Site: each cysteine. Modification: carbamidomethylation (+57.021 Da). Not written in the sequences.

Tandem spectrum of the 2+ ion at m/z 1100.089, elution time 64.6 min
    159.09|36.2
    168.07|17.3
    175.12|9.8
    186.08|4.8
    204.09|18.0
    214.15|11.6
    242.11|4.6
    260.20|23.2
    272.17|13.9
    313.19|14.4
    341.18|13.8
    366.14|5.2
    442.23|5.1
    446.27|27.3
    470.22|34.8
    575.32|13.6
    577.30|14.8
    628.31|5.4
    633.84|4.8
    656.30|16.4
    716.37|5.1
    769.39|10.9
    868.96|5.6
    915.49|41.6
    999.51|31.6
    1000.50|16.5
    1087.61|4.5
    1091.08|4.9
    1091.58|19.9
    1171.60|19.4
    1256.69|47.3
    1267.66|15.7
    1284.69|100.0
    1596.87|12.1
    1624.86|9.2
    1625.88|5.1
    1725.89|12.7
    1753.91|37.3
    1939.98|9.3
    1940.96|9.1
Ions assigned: y2 260.20, y3 446.27, y4 575.32, y8 915.49, b7 716.37, b12 1171.60, b13 1284.69, b17 1624.86, b18 1753.91, b19 1939.98, b12-H2O++ 577.30, b13-NH3 1267.66, b13-H2O++ 633.84, b18-NH3++ 868.96, a2 214.15, a13 1256.69, a17 1596.87, prec-H2O++ 1091.08, prec-NH3++ 1091.58, int(PSG) 242.11, int(PSGV) 341.18, int(PSGVE) 470.22, int(PSGVEW) 656.30, imm(W) 159.09
Best match: QLSSSGRPTASVIPSGVEWIK
Estimated probability: 0.90
Mods: none | Molecular formula: C97H159N27O31 | Calculated monoisotopic mass: 2198.1695 Da | Explained intensity: 74% | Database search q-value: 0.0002 | Protein: Sulfide:quinone oxidoreductase, mitochondrial (SQOR, Q9Y6N5) | Residues: 95-115 | Measured neutral mass: 2198.163 Da | Residues the ladder does not order: Q1-R7, P8-V12, P14-V17, I20-K21

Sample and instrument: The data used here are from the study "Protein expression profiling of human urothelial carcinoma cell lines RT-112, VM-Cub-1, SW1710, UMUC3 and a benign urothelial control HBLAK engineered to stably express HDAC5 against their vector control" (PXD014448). The sample derives from Homo sapiens. The study examines how stable lentiviral overexpression of HDAC5 changes the proteome of four urothelial carcinoma cell lines (RT112, VM-Cub-1, SW1710, UM-UC-3), each compared with its vector-only control. A benign immortalized urothelial cell line (HBLAK) with vector only was included as a non-cancerous reference. Recorded for this sample: strain: HBLAK; material: cultured cells; genotype: empty vector control; health: benign urothelial; medium: CnT-Prime epithelial culture medium. The sample was digested using trypsin. Recorded with HCD fragmentation (instrument: Q Exactive).